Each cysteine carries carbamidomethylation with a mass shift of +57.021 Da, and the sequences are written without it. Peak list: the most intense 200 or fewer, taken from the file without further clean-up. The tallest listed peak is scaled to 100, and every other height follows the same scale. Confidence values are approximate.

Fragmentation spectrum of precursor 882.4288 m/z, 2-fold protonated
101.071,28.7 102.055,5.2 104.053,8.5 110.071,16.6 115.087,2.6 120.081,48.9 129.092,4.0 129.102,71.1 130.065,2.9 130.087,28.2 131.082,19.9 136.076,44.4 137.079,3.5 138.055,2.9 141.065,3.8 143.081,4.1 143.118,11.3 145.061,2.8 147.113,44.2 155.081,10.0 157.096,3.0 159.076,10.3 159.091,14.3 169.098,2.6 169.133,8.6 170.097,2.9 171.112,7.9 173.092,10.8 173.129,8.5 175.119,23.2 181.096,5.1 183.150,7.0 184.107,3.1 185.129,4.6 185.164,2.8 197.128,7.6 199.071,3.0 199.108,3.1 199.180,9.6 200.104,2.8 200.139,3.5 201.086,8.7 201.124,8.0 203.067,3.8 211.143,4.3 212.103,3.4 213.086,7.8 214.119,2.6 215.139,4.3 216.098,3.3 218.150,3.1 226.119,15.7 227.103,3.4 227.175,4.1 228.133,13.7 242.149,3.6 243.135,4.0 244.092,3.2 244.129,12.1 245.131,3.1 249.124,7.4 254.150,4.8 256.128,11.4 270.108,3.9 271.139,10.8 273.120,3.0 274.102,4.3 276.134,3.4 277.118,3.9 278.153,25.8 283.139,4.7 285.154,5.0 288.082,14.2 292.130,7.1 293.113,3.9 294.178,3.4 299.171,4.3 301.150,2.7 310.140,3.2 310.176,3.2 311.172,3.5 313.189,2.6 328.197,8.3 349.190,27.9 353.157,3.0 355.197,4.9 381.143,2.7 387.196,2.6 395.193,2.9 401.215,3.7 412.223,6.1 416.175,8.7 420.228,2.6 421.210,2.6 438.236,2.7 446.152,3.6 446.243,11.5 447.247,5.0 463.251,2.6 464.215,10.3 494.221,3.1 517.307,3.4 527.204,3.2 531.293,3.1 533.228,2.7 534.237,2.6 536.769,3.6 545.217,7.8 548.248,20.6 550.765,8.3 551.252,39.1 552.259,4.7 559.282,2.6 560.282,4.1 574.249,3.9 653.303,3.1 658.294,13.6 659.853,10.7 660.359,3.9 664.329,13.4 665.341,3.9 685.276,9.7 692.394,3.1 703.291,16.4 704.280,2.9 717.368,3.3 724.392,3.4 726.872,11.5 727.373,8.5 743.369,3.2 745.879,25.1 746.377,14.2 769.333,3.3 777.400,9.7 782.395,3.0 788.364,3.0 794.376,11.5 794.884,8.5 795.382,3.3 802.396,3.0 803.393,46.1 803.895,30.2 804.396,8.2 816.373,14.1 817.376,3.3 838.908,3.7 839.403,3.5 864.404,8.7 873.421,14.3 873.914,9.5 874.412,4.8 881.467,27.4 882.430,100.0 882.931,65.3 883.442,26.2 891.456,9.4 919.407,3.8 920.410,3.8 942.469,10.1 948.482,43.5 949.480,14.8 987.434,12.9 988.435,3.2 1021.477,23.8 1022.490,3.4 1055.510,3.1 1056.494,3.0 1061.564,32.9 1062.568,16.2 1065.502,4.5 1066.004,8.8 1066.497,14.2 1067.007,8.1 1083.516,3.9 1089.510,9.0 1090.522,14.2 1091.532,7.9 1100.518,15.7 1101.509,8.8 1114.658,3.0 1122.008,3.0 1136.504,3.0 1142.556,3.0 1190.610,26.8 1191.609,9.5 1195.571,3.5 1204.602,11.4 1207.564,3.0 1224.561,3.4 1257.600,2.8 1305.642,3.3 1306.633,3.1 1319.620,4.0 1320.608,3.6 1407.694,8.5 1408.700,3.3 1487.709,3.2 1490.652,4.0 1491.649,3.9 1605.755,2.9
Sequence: SAN[Deamidated]GDKEIGNIISDAMK [secure]
Elemental formula: C72H122N20O29S
Matched intensity: 54%
Backbone bonds with an ion: 16 of 16
Source protein: 60 kDa heat shock protein, mitochondrial (HSPD1, P10809)
Taxon: Homo sapiens
Precursor neutral mass: 1762.843 Da
Residues whose order the peaks leave open: none
Interpreted peaks: 102.06 = E immonium, 104.05 = M immonium, 129.10 = y1-18, 130.09 = y1-17, 131.08 = a2, 141.07 = b2-18, 143.12 = int(IG-28), 147.11 = y1, 159.08 = b2, 171.11 = int(IG), 173.13 = int(IS-28), 199.18 = int(II-28), 200.14 = int(NI-28), 201.12 = int(IS), 203.07 = int(SD), 215.14 = int(EI-28), 227.18 = int(II), 228.13 = int(NI), 243.14 = int(EI), 244.09 = int(AN[Deamidated]G), 244.13 = int(DK), 245.13 = int(DK) M+1, 274.10 = b3, 278.15 = y2, 285.15 = int(IGN), 288.08 = int(N[Deamidated]GD), 301.15 = int(GDK), 349.19 = y3, 416.18 = int(N[Deamidated]GDK), 446.15 = b5, 464.22 = y4, 494.22 = b10^2, 531.29 = y10^2, 550.77 = b11^2, 551.25 = y5, 552.26 = y5 M+1, 574.25 = b6, 659.85 = y12^2, 660.36 = y12^2 M+1, 664.33 = y6, 685.28 = b7-18, 703.29 = b7, 717.37 = y13^2, 745.88 = y14^2, 746.38 = y14^2 M+1, 794.38 = y15-18^2, 794.88 = y15-18^2 M+1, 795.38 = y15-18^2 M+2, 803.39 = y15^2, 803.90 = y15^2 M+1, 804.40 = y15^2 M+2, 816.37 = b8, 817.38 = b8 M+1, 838.91 = y16^2, 839.40 = y16^2 M+1, 873.42 = precursor-18^2, 882.43 = precursor^2, 882.93 = precursor^2 M+1, 891.46 = y8, 948.48 = y9, 949.48 = y9 M+1, 987.43 = b10, 988.44 = b10 M+1, 1061.56 = y10, 1062.57 = y10 M+1, 1100.52 = b11, 1190.61 = y11, 1191.61 = y11 M+1, 1605.76 = y15

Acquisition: Material from Homo sapiens was analysed. Conditions of this sample: material: liver tissue; method: LC-MS/MS, Q Exactive HF. The fragments were produced by HCD.